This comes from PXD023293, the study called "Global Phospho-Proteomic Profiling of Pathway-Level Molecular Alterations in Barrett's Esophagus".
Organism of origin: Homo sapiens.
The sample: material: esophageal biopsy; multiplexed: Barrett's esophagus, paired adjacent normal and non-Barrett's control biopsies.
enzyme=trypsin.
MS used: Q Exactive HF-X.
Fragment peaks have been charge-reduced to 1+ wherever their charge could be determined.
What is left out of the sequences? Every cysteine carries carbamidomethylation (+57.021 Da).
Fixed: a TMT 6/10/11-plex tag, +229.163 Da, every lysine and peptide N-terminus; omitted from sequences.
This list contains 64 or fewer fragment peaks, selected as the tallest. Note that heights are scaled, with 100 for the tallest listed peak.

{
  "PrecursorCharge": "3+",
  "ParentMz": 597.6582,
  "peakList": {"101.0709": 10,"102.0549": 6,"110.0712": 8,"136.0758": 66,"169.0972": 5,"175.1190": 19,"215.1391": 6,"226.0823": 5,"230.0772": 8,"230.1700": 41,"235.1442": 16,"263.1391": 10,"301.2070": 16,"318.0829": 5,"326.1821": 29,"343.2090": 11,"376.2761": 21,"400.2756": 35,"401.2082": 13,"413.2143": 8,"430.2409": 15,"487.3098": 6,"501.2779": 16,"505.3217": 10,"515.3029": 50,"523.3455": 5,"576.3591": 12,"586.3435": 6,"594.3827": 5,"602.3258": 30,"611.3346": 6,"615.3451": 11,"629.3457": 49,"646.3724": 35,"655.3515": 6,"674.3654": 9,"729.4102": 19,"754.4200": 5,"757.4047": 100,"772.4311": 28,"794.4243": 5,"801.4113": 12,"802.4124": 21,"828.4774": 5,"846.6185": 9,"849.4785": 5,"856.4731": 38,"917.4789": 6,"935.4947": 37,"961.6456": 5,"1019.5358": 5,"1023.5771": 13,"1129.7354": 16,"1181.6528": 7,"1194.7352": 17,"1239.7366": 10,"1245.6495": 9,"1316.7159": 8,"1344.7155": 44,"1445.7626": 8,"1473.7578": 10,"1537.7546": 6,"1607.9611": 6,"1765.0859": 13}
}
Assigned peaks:
  175.1190 y1 +R
  343.2090 y3 +PA
  430.2409 y4 +S
  501.2779 y5 +A
  602.3258 y6 +T
  772.4311 y8 +VA
  935.4947 y9 +Y
  301.2070 b1 +A
  400.2756 b2 +V
  515.3029 b3 +D
  629.3457 b4 +N
  757.4047 b5 +Q
  856.4731 b6 +V
  1019.5358 b7 +Y
  326.1821 y3-NH3
  413.2143 y4-NH3
  655.3515 y7-H2O
  754.4200 y8-H2O
  917.4789 y9-H2O
  611.3346 b4-H2O
  487.3098 a3
  729.4102 a5
  828.4774 a6
  169.0972 internal PA
  230.0772 internal DN
  235.1442 internal VY-CO
  263.1391 internal VY
  101.0709 immonium Q
  136.0758 immonium Y
  230.1700 cleaved tag
Proposed sequence: AVDNQVYVATASPAR 99%
PTMs: only the fixed ones
Formula: C75[13C]4H128N21[15N]O25
Monoisotopic mass: 1789.9526 Da
Backbone bonds with an ion: 12 of 14
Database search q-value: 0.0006
Observed mass: 1789.953 Da
Residues whose order the peaks leave open: V8-A9, P13-A14